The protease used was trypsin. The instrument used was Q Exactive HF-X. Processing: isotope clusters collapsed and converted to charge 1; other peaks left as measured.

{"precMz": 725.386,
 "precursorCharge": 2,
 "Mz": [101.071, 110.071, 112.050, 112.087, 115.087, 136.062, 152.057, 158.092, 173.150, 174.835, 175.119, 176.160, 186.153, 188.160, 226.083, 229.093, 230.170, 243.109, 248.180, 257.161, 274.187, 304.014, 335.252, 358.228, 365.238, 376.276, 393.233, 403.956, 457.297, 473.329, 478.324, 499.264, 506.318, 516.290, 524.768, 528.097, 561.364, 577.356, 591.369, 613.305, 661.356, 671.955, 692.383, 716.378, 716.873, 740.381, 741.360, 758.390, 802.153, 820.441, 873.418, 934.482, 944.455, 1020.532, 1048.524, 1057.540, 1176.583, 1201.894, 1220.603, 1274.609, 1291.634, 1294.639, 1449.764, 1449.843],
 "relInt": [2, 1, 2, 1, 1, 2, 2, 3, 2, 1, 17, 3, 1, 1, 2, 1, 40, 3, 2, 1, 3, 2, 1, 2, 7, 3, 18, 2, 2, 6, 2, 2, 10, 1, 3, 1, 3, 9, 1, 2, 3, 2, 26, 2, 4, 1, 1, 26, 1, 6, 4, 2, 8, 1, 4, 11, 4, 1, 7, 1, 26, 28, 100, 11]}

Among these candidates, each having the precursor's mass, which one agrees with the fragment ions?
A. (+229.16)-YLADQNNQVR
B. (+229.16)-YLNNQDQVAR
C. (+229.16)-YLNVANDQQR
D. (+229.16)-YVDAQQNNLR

A, namely (+229.16)-YLADQNNQVR. Number of matched b and y ions: 15 for A, 6 for B, 5 for C and 6 for D.

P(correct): 99%
Fragment ions: y1 = 175.119, y2 = 274.187, y4 = 516.290, y6 = 758.390, y7 = 873.418, y8 = 944.455, y9 = 1057.540, b1 = 393.233, b2 = 506.318, b3 = 577.356, b4 = 692.383, b5 = 820.441, b6 = 934.482, b7 = 1048.524, b8 = 1176.583, y1-NH3 = 158.092, y2-NH3 = 257.161, y4-NH3 = 499.264, y5-NH3 = 613.305, y6-NH3 = 741.360, a1 = 365.238, a2 = 478.324, a7 = 1020.532, prec-H2O 2+ = 716.378, prec-NH3 2+ = 716.873, prec = 1449.764, immonium Q = 101.071, immonium R-NH3 = 112.087, cleaved tag = 230.170